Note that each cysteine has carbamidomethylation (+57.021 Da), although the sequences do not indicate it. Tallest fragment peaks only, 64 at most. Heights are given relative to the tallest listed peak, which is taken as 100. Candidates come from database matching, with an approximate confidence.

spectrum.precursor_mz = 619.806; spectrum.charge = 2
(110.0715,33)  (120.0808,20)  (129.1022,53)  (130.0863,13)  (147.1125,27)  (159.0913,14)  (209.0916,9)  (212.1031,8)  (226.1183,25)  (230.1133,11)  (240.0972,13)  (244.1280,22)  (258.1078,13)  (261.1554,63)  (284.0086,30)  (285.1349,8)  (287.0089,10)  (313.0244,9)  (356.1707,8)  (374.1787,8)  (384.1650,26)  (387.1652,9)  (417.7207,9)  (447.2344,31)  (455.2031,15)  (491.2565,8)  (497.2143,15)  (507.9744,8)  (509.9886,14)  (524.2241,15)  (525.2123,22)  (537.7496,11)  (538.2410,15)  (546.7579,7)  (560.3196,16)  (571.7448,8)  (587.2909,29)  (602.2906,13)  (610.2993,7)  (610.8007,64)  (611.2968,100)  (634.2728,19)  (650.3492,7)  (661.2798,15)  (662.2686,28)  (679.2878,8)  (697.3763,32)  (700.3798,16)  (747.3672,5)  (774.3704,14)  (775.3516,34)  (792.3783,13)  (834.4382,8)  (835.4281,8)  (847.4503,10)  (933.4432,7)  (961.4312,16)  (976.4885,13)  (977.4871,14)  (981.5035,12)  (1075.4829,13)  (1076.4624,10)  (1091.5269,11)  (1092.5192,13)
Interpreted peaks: immonium H 110.0715 | immonium F 120.0808 | y1-H2O 129.1022 | y1-NH3 130.0863 | y1 147.1125 | immonium W 159.0913 | a2 230.1133 | b2-H2O 240.0972 | y2-NH3 244.1280 | b2 258.1078 | y2 261.1554 | internal FH 285.1349 | b3-H2O 387.1652 | y6++ 417.7207 | y3 447.2344 | y7++ 491.2565 | b4-H2O 524.2241 | b4-NH3 525.2123 | b8-H2O++ 537.7496 | b8-NH3++ 538.2410 | b8++ 546.7579 | y4 560.3196 | parent-H2O++ 610.8007 | parent-NH3++ 611.2968 | b5-H2O 661.2798 | b5-NH3 662.2686 | b5 679.2878 | y5 697.3763 | b6-H2O 774.3704 | b6-NH3 775.3516 | b6 792.3783 | y6 834.4382 | b7-NH3 961.4312 | y7 981.5035 | b8-NH3 1075.4829
Proposed sequence: QEFHHLWNK, 99%
Share of listed intensity explained: 68%; Bond coverage: 7 of 8; From protein: Calpain-3 (CAPN3, P20807); Location: 715-723; Order not shown by the fragments: Q1-E2

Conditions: Organism(s): Homo sapiens. Frag. method: HCD.